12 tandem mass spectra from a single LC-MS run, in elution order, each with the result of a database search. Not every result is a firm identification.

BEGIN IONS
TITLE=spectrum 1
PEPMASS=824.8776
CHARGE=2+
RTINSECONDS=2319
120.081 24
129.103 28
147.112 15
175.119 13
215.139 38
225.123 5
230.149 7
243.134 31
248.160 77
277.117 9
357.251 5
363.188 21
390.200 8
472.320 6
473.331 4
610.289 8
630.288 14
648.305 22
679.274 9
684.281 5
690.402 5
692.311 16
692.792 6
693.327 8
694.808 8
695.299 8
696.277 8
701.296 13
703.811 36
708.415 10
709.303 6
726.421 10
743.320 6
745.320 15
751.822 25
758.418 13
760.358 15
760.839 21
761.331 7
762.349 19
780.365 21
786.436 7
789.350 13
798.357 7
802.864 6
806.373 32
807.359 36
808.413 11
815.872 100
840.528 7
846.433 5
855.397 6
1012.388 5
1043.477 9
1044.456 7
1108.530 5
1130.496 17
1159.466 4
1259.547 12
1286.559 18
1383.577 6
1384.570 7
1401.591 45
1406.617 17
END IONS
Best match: unassigned

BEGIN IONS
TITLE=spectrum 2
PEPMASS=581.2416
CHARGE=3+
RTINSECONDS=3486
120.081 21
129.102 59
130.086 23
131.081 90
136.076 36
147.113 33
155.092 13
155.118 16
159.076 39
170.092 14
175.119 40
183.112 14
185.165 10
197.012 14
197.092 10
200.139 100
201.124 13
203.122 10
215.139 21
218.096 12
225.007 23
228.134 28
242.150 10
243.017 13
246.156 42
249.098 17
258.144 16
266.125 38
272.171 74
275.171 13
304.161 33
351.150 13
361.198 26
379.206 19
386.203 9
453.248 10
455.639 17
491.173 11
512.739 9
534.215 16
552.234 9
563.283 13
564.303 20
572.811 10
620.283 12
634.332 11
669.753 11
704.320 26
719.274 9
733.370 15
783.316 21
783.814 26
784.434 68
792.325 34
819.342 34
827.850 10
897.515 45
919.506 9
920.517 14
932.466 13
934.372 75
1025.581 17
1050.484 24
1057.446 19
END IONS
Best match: SAGEEEDGPVLTDEQK plus a calcium ion in place of two protons (+37.947 Da), site not determined
ID confidence: tentative
Ions assigned: {"y1-H2O": 129.102, "y1-NH3": 130.086, "a2": 131.081, "y1": 147.113, "b2": 159.076, "y2-NH3": 258.144, "y2": 275.171, "y3-H2O": 386.203, "y5": 620.283, "y6": 733.370, "y14-H2O²⁺": 783.316, "y14-NH3²⁺": 783.814, "y14²⁺": 792.325}

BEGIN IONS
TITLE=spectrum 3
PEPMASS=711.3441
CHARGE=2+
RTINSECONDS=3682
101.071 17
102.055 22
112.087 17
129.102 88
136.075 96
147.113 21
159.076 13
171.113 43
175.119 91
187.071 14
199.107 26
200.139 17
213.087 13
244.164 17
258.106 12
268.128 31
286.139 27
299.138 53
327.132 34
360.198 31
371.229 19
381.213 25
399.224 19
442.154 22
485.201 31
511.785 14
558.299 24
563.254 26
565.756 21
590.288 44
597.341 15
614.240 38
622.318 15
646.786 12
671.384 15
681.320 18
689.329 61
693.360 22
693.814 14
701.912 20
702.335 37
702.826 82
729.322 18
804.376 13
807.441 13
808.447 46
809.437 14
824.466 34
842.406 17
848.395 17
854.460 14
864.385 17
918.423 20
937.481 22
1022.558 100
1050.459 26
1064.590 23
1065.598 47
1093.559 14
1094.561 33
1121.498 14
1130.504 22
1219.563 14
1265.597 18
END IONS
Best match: LGYEEHIPGQTR + a sodium ion in place of a proton (+21.982 Da) (site open)
ID confidence: fairly confident
Ions assigned: {"immonium Q": 101.071, "immonium E": 102.055, "immonium R-NH3": 112.087, "immonium Y": 136.075, "b2": 171.113, "y1": 175.119, "b4": 485.201, "y5": 558.299, "b5": 614.240, "y6": 671.384, "precursor-H2O²⁺": 702.335, "precursor-NH3²⁺": 702.826, "y7": 808.447, "b7": 864.385, "y8": 937.481}

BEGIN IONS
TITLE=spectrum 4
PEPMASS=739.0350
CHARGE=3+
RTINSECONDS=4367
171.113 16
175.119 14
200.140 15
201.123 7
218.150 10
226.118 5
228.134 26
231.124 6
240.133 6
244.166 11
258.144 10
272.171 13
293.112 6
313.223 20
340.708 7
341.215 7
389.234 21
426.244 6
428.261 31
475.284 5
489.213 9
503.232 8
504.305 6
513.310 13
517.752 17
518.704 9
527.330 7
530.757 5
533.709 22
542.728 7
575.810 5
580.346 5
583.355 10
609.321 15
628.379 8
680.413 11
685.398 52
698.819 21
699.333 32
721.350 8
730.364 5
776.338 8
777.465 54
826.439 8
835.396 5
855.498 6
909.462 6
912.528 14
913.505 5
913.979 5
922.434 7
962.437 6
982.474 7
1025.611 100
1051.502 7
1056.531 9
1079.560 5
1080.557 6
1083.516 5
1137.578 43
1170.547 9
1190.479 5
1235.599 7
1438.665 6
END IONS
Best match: IGSMSSVTSN[+0.9840]KETDPPPPLTR
ID confidence: tentative
Ions assigned: {"b2": 171.113, "y1": 175.119, "b3-H2O": 240.133, "b3": 258.144, "y6²⁺": 340.708, "y7²⁺": 389.234, "y5": 583.355, "y6": 680.413, "y7": 777.465, "y20²⁺": 1051.502}

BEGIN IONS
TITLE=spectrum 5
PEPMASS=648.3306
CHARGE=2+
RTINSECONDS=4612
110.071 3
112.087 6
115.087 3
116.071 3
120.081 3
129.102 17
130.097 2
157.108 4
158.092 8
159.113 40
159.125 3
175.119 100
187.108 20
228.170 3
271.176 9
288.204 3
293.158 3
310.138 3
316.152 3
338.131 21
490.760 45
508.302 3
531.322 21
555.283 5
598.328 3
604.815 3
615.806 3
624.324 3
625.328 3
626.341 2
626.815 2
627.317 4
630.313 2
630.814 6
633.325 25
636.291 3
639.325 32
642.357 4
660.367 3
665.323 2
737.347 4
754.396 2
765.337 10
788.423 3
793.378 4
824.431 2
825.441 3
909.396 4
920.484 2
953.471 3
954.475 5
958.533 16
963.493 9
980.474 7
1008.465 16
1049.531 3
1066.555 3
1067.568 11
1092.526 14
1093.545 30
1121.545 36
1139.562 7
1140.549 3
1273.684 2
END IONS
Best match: SVEGLQEGSVLR, carrying a sodium ion in place of a proton (+21.982 Da) at an undetermined site
ID confidence: fairly confident
Ions assigned: {"immonium R-NH3": 112.087, "y1-H2O": 157.108, "y1-NH3": 158.092, "a2": 159.113, "y1": 175.119, "b2": 187.108, "y2-NH3": 271.176, "y2": 288.204, "a3": 310.138, "b3": 338.131, "y5": 531.322, "y10²⁺": 555.283, "y11²⁺": 604.815, "b6": 636.291, "precursor-H2O²⁺": 639.325, "y6-H2O": 642.357, "y6": 660.367, "a7": 737.347, "b7": 765.337, "y7": 788.423, "b9": 909.396, "y9": 958.533, "b10": 1008.465, "y10-NH3": 1092.526, "a11": 1093.545, "b11": 1121.545}

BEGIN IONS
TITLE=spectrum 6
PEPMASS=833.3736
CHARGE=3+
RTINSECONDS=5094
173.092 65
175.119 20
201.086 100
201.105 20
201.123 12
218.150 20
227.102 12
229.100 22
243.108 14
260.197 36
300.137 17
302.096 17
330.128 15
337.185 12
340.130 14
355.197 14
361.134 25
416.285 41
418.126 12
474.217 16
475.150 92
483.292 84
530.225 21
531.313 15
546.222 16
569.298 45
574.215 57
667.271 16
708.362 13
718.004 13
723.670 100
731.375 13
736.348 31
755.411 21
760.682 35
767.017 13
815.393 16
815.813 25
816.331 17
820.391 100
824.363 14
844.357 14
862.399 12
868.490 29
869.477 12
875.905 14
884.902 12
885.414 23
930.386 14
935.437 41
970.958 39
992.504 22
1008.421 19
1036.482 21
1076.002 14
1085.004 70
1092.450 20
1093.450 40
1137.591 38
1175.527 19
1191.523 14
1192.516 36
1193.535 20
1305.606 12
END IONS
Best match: unidentified

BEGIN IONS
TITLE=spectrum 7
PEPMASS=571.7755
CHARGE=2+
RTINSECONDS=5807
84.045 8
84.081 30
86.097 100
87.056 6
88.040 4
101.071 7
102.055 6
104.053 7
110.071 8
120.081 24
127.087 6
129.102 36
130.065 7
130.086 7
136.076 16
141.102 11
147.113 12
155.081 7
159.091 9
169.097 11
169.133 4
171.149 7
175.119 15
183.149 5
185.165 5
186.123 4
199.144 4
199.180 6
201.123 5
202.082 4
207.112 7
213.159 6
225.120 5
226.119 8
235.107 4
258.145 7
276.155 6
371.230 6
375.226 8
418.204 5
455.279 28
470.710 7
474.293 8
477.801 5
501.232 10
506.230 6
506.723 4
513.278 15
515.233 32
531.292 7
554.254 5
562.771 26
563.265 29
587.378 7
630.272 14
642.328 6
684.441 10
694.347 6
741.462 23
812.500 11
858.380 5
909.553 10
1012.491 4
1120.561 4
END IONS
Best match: QRIDEFEAL + a sodium ion in place of a proton (+21.982 Da) (site open)
ID confidence: doubtful
Competing matches: KEYMDSLEK [doubtful]
More than one sequence is compatible with the scan.
Ions assigned (top candidate): {"immonium E-H2O": 84.045, "immonium L/I": 86.097, "immonium D": 88.040, "a1": 101.071, "immonium E": 102.055, "immonium F": 120.081, "b7²⁺": 470.710, "y4": 501.232, "b8²⁺": 506.230, "b4": 513.278, "precursor-H2O²⁺": 562.771, "precursor-NH3²⁺": 563.265, "y5": 630.272, "y7": 858.380}

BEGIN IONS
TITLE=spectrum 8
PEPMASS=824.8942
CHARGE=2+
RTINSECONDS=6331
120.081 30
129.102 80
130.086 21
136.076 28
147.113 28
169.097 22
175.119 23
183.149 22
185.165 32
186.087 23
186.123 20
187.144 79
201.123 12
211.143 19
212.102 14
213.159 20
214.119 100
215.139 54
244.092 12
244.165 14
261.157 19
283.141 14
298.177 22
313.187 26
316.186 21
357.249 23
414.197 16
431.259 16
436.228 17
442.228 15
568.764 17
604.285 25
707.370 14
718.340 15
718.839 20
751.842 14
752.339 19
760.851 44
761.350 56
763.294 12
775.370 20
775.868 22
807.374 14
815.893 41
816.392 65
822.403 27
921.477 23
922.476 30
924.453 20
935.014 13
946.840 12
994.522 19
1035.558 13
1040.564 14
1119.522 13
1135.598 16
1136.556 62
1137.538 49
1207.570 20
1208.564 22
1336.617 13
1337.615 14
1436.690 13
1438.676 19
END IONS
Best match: VNVEAPDVNLEGLGGK + a calcium ion in place of two protons (+37.947 Da) (site open)
ID confidence: fairly confident
Ions assigned: {"y1-H2O": 129.102, "y1-NH3": 130.086, "y1": 147.113, "a2": 186.123, "b2": 214.119, "y3": 261.157, "b3": 313.187, "internal NVEA": 414.197, "y5": 431.259, "b4": 442.228, "y11²⁺": 568.764, "y12²⁺": 604.285, "y14²⁺": 718.340, "y14²⁺ isotope": 718.839, "b7": 763.294, "y15²⁺": 775.370, "y15²⁺ isotope": 775.868, "precursor-H2O²⁺": 815.893, "precursor-NH3²⁺": 816.392, "y12": 1207.570, "y12 isotope": 1208.564, "y13": 1336.617, "y13 isotope": 1337.615}

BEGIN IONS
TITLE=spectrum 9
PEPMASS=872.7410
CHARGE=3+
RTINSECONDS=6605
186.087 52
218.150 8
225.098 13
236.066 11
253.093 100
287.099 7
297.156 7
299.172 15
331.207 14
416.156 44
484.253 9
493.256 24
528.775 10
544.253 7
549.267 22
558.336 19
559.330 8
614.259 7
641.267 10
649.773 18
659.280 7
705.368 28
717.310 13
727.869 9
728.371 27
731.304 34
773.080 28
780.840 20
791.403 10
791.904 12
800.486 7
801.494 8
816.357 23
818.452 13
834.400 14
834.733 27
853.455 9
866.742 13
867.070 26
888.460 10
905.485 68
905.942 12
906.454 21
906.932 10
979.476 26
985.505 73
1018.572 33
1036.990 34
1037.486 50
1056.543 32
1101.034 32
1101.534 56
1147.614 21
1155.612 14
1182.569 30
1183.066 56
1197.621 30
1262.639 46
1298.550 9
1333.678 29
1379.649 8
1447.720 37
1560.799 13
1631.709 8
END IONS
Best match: DHYKDFGGDVAAYVAPTNDLNGVR with a sodium ion in place of a proton (+21.982 Da); the site is not settled
ID confidence: fairly confident
Ions assigned: {"a2": 225.098, "b2": 253.093, "y3": 331.207, "b3": 416.156, "y9-H2O²⁺": 484.253, "y9²⁺": 493.256, "y10²⁺": 528.775, "b4": 544.253, "y5": 558.336, "b11²⁺": 614.259, "b5-H2O": 641.267, "b12²⁺": 649.773, "b5": 659.280, "b13²⁺": 731.304, "b14²⁺": 780.840, "b15²⁺": 816.357, "y23³⁺": 834.400, "y23³⁺ isotope": 834.733, "precursor-H2O³⁺": 866.742, "precursor-NH3³⁺": 867.070, "y8": 888.460, "y18²⁺": 905.942, "y19²⁺": 979.476, "y9": 985.505, "y20²⁺": 1036.990, "y20²⁺ isotope": 1037.486, "y10": 1056.543, "y21²⁺": 1101.034, "y21²⁺ isotope": 1101.534, "y11": 1155.612, "y22²⁺": 1182.569, "y22²⁺ isotope": 1183.066, "b12": 1298.550, "b15": 1631.709}

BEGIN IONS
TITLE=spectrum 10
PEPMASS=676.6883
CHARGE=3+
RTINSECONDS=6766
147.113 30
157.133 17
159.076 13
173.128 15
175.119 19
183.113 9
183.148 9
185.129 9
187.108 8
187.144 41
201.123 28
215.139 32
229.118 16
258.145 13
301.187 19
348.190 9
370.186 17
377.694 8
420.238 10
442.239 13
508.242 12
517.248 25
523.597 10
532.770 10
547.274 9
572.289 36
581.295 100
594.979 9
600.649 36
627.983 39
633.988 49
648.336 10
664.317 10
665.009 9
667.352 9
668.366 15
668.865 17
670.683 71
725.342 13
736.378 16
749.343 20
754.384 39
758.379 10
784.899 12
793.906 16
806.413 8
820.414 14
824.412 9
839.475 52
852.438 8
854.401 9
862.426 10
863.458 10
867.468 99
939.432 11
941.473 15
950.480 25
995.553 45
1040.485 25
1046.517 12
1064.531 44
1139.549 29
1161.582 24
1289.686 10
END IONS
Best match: VEGRPGASLPPLDLQALEK + a potassium ion in place of a proton (+37.956 Da) (site open)
ID confidence: fairly confident
Ions assigned: {"y1": 147.113, "internal AL-CO": 157.133, "internal AS": 159.076, "internal AL": 185.129, "a2": 201.123, "b2": 229.118, "a3": 258.145, "b8²⁺": 377.694, "b4": 442.239, "y9²⁺": 532.770, "y10-H2O²⁺": 572.289, "y10²⁺": 581.295, "y17³⁺": 600.649, "b13²⁺": 664.317, "b7": 667.352, "precursor-H2O³⁺": 670.683, "b8-H2O": 736.378, "b8": 754.384, "b15²⁺": 784.899, "y15²⁺": 793.906, "b16²⁺": 820.414, "a9": 839.475, "y7": 854.401, "y16-NH3²⁺": 863.458, "b9": 867.468, "b18²⁺": 941.473, "y9-H2O": 1046.517, "y9": 1064.531, "y10": 1161.582}

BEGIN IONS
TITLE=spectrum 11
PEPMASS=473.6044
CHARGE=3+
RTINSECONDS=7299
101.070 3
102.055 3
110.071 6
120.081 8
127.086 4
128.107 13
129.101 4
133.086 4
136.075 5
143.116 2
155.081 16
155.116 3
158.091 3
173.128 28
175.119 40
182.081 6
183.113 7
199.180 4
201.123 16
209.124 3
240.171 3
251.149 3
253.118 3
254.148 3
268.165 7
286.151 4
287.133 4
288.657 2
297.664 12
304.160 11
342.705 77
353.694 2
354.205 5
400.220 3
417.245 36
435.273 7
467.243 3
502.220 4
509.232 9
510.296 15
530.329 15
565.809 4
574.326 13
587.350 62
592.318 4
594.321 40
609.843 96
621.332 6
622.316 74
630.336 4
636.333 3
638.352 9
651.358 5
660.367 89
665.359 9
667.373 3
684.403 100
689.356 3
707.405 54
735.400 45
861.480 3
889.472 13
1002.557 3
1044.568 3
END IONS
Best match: no confident match

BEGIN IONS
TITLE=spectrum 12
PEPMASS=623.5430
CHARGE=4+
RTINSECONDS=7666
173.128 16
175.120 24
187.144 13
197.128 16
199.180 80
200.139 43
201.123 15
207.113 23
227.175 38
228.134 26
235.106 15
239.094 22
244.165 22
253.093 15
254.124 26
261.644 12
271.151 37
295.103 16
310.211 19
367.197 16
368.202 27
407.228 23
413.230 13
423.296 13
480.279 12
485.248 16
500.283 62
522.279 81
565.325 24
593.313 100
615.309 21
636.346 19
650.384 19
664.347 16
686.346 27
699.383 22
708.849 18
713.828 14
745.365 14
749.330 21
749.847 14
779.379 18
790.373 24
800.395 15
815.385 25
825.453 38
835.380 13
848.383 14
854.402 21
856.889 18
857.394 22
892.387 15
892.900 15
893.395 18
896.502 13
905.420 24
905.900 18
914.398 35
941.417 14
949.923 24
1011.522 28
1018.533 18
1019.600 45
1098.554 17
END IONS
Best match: NRPPGAADNTAWAVMTPQELWK with a calcium ion in place of two protons (+37.947 Da) (unlocalised)
ID confidence: tentative
Ions assigned: {"b2-NH3": 254.124, "b5²⁺": 261.644, "b2": 271.151, "b3": 368.202, "b5": 522.279, "b6": 593.313, "b7": 664.347, "y11²⁺": 713.828, "b8": 779.379, "y14-NH3²⁺": 848.383, "y14²⁺": 856.889, "y14²⁺ isotope": 857.394, "y15-NH3²⁺": 905.900, "y15²⁺": 914.398, "y16-NH3²⁺": 941.417, "y16²⁺": 949.923}

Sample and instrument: The study covers Homo sapiens and Mus musculus. The sample was digested using trypsin. MS/MS acquired on Q Exactive.